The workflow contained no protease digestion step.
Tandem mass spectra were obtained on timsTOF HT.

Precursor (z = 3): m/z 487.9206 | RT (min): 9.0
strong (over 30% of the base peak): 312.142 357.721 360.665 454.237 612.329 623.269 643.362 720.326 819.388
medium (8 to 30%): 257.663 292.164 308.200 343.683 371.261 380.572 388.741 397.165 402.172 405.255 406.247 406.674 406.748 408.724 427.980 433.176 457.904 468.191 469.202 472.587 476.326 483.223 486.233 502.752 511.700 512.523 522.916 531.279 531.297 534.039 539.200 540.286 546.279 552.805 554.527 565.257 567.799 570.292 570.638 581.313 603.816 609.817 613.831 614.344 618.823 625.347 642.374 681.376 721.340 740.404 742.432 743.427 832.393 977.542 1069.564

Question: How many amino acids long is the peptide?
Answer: 12 residues in total.

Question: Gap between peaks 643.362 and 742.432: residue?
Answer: The gap equals 99.070 and corresponds to valine (V), which has a residue mass of 99.068.

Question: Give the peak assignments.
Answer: y5(2+) at 312.142, y6(2+) at 360.665, internal HQM at 397.165, b3 at 402.172, y11(3+) at 454.237, b9(2+) at 552.805, internal PHQMA at 565.257, y10-NH3(2+) at 603.816, b10-NH3(2+) at 609.817, y10(2+) at 612.329, y5 at 623.269, b5-H2O at 625.347, b5 at 643.362, y6 at 720.326, b6 at 742.432, y7 at 819.388

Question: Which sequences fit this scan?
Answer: THYKLVPHQMAH, probability 99%